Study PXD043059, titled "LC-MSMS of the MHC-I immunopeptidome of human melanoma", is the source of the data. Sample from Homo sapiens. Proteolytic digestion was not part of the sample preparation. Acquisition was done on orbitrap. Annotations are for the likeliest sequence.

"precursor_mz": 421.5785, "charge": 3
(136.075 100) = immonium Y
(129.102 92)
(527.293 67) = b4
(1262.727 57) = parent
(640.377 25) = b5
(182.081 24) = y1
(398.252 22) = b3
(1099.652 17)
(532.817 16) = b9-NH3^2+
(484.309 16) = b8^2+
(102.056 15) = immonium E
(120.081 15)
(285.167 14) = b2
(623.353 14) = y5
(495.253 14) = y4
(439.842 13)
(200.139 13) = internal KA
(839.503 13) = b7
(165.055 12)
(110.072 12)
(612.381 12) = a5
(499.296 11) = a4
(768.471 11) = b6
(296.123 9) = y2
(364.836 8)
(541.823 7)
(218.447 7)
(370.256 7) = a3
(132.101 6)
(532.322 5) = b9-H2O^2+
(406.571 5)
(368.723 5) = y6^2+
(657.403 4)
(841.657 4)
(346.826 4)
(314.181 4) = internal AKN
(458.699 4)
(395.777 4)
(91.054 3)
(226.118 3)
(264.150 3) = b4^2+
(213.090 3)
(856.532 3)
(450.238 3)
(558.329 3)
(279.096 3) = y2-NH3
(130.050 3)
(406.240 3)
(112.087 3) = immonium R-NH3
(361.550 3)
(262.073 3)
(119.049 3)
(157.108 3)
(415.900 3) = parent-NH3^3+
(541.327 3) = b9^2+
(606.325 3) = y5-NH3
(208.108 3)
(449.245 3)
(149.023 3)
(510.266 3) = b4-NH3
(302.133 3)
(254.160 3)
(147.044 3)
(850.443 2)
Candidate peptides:
- RQLELKAKNY (99%)
Calculated mass: 1261.7143 Da
Error: -0.5 ppm
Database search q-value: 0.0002
Measured neutral mass: 1261.714 Da
Residues whose order the peaks leave open: R1-Q2